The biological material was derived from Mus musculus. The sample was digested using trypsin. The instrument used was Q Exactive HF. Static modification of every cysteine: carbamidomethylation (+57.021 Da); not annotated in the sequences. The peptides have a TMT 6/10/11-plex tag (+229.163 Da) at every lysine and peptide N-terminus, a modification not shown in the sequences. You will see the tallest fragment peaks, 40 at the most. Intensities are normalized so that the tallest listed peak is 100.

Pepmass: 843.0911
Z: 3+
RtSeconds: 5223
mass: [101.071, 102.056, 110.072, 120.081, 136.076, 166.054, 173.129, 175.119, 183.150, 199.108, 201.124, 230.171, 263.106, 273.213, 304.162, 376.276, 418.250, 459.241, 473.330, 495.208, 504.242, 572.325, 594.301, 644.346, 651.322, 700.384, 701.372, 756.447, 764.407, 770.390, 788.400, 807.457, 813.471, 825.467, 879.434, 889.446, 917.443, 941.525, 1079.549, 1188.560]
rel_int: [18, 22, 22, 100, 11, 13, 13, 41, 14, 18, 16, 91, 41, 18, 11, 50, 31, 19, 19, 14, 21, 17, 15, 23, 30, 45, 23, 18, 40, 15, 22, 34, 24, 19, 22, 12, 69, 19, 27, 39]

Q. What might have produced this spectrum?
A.
- STPEGSEVGDFLSLDLGGTNFR (prob. 99%)

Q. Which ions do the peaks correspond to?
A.
F immonium	120.081
intact tag	230.171
b7	917.443
y1	175.119
y7	764.407
b10	1188.560
b2	418.250
y6	651.322
y10	1079.549
b5	701.372
b4	644.346
E immonium	102.056
y8	879.434
b6	788.400
internal TP	199.108
internal LS	201.124
y5	594.301
b6-H2O	770.390
internal LS-CO	173.129
a7	889.446

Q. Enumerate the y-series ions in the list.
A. y1, y5, y6, y7, y8 and y10.

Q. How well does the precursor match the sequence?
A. Error in ppm: +2.9 (calculated m/z 843.0886).